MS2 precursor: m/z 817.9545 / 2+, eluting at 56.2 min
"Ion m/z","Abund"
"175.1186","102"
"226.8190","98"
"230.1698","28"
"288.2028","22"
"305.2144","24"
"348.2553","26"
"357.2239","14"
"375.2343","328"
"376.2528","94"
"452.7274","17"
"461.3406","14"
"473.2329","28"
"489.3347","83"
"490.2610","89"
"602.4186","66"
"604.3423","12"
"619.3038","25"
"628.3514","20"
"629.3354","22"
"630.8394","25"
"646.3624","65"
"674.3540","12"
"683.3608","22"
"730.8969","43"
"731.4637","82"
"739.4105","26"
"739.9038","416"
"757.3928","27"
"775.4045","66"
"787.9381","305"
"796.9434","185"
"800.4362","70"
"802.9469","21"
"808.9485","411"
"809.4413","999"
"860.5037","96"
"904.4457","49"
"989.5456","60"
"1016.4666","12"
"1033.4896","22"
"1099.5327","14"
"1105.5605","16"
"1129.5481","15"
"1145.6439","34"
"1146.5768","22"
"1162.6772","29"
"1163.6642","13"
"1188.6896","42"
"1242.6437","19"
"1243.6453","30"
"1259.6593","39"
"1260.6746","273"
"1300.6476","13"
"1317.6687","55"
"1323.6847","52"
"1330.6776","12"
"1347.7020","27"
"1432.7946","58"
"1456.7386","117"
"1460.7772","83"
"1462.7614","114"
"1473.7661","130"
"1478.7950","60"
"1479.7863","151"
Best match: [+304.2071]-ALLEEERDSLR [very high, 99%]
Calculated monoisotopic mass: 1633.8960 Da | Explained intensity: 63% | Bond coverage: 10 of 10 | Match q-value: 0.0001 | Precursor neutral mass: 1633.894 Da | Order not shown by the fragments: none
Assigned peaks:
* 175.1186 = y1
* 288.2028 = y2
* 305.2144 = tag ion
* 348.2553 = a1
* 357.2239 = y3-H2O
* 375.2343 = y3
* 376.2528 = b1
* 452.7274 = y7++
* 461.3406 = a2
* 473.2329 = y4-NH3
* 489.3347 = b2
* 490.2610 = y4
* 602.4186 = b3
* 628.3514 = y5-H2O
* 629.3354 = y5-NH3
* 630.8394 = b8++
* 646.3624 = y5
* 674.3540 = b9++
* 730.8969 = b10++
* 731.4637 = b4
* 757.3928 = y6-H2O
* 775.4045 = y6
* 808.9485 = parent-H2O++
* 809.4413 = parent-NH3++
* 860.5037 = b5
* 904.4457 = y7
* 989.5456 = b6
* 1016.4666 = y8-NH3
* 1033.4896 = y8
* 1129.5481 = y9-NH3
* 1145.6439 = b7
* 1146.5768 = y9
* 1243.6453 = b8-NH3
* 1259.6593 = y10
* 1260.6746 = b8
* 1330.6776 = b9-NH3
* 1347.7020 = b9
* 1432.7946 = a10
* 1460.7772 = b10

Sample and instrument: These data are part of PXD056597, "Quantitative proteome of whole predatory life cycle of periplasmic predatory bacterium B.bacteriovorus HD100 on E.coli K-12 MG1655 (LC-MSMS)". The origin of the sample is Bdellovibrio bacteriovorus HD100. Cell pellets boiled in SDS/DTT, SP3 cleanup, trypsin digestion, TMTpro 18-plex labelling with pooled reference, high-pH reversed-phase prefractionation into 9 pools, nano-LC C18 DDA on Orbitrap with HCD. Experimental condition: strain: HD100 and K-12 MG1655; material: cell pellet; genotype: wild type; medium: Ca/HEPES buffer. Protein digestion was performed with trypsin. Tandem mass spectra were obtained on Orbitrap Fusion Lumos.